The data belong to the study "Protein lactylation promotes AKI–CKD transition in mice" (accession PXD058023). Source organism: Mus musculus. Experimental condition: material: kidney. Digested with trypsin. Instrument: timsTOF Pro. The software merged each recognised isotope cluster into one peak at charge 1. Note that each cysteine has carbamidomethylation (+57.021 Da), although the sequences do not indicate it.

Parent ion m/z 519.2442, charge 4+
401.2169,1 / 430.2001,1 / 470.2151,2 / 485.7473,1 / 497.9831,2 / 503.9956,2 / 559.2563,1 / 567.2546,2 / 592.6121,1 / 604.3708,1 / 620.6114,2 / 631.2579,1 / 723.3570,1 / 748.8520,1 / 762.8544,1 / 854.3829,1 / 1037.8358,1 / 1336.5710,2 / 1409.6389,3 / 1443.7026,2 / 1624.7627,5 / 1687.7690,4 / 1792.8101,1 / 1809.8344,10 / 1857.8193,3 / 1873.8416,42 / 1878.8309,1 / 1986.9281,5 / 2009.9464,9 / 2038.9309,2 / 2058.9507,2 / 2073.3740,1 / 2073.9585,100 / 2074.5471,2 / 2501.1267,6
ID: not identified
Precursor neutral mass: 2072.948 Da